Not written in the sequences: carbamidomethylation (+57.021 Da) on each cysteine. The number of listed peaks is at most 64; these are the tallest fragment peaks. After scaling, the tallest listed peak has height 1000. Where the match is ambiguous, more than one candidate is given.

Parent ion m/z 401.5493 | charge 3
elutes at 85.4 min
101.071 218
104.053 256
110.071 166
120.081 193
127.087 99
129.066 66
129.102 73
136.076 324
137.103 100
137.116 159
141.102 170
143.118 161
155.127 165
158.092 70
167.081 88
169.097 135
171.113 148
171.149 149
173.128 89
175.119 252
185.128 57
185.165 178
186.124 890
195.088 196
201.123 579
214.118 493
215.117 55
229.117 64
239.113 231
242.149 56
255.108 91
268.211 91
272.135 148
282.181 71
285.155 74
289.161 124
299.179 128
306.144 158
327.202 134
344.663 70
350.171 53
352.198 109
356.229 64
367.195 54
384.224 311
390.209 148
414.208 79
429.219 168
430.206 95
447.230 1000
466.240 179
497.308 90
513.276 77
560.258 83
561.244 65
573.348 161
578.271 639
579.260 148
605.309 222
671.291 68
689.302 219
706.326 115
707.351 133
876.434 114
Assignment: NVIGLQMGTNR (99%)
Calculated monoisotopic mass: 1201.6237 Da; Intensity explained: 54%; Bonds covered: 9 of 10; Protein: Transgelin-2 (TAGLN2, P37802); Protein positions: 172-182; Organism: Homo sapiens; Measured neutral mass: 1201.626 Da
Fragment assignments: 101.071 imm(Q), 104.053 imm(M), 143.118 IG-CO internal, 158.092 y1-NH3, 171.113 IG internal, 175.119 y1, 186.124 a2, 214.118 b2, 242.149 LQ internal, 272.135 y2-NH3, 289.161 y2, 327.202 b3, 344.663 y6-H2O++, 356.229 a4, 367.195 b4-NH3, 384.224 b4, 390.209 y3, 429.219 y4-H2O, 430.206 y4-NH3, 447.230 y4, 497.308 b5, 560.258 y5-H2O, 561.244 y5-NH3, 578.271 y5, 689.302 y6-NH3, 706.326 y6, 876.434 y8

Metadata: Taxon: Homo sapiens. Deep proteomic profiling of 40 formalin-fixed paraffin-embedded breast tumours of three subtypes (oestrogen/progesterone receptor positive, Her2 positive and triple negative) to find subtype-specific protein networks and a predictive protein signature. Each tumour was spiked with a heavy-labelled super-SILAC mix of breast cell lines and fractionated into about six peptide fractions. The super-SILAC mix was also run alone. The sample: material: breast tumour tissue (FFPE) spiked with super-SILAC mix. Cleavage enzyme: trypsin. Fragmentation method: HCD.